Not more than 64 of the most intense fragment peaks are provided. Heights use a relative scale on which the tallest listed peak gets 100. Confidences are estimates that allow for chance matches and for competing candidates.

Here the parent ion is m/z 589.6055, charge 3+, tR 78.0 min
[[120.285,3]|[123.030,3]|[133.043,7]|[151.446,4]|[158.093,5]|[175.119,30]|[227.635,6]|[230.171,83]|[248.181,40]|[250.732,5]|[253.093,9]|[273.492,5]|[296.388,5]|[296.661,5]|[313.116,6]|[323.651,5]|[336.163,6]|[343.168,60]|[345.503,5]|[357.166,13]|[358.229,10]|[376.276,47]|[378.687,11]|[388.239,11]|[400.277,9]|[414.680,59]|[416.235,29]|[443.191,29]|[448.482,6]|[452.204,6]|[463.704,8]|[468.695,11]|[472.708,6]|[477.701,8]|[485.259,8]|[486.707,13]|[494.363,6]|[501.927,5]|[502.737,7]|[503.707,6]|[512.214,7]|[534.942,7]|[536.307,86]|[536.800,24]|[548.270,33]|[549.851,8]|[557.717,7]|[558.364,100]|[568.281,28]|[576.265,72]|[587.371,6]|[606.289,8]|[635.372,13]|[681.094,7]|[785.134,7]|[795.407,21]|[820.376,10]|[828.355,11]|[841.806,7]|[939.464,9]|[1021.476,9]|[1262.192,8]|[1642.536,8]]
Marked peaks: 376.276 = y(1) +K[+229.1629], 536.307 = y(2) +C[+57.0215], 635.372 = y(3) +V, 795.407 = y(4) +C[+57.0215], 939.464 = y(6) +GS, 416.235 = b(2) +[+229.1629]-GE, 576.265 = b(3) +C[+57.0215], 357.166 = b(4)++ +H, 828.355 = b(5) +D, 414.680 = b(5)++, 443.191 = b(6)++ +G, 486.707 = b(7)++ +S, 477.701 = b(7)-H2O++, 557.717 = b(8)-H2O++, 388.239 = a(2), 548.270 = a(3), 253.093 = internal HD, 133.043 = immonium C(cam), 230.171 = whole tag
Best candidate: [+229.1629]-GEC[+57.0215]HDGSC[+57.0215]VC[+57.0215]K[+229.1629]
ID confidence: 0.99
Modifications: a TMT 6/10/11-plex tag on the N-terminus, carbamidomethylation on C3, carbamidomethylation on C8, carbamidomethylation on C10 and a TMT 6/10/11-plex tag on K11
Calculated mass: 1765.7952 Da
Mass error: -0.3 ppm
Intensity explained: 51%
Bonds covered: 9 of 10
Neutral mass: 1765.795 Da
Order not fixed by the main ion series: G1-E2

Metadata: The analysed material came from Homo sapiens. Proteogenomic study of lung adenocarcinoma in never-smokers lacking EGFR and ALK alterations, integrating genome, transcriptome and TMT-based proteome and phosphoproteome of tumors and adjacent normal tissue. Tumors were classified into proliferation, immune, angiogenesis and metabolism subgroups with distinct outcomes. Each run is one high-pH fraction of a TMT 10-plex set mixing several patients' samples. Digestion protease: trypsin. Spectra were acquired by HCD fragmentation; the instrument was Q Exactive.